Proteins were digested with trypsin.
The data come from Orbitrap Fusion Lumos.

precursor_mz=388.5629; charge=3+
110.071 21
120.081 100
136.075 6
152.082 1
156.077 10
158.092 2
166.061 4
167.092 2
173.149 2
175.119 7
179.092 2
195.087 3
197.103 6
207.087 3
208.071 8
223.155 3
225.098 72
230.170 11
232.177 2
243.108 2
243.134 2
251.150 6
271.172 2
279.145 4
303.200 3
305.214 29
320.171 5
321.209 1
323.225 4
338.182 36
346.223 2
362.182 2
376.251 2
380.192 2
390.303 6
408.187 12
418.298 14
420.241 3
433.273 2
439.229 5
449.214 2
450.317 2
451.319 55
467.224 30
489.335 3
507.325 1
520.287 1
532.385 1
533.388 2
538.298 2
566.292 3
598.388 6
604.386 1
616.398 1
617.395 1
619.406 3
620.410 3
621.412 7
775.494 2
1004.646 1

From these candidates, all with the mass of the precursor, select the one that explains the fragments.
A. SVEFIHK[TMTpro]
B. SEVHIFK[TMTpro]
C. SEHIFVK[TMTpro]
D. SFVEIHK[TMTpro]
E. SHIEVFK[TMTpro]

E
Looking at matched b and y ions, we get 1 for A, 3 for B, 2 for C, 1 for D and 6 for E.

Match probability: 0.98
Peak labels: 451.32 y1+; 598.39 y2+; 225.10 b2+; 338.18 b3+; 467.22 b4+; 566.29 b5+; 207.09 b2-H2O+; 320.17 b3-H2O+; 449.21 b4-H2O+; 197.10 a2+; 439.23 a4+; 538.30 a5+; 223.16 internal HI-CO; 243.13 internal IE; 251.15 internal HI; 362.18 internal HIE-H2O; 380.19 internal HIE; 110.07 Imm-H; 120.08 Imm-F; 305.21 whole tag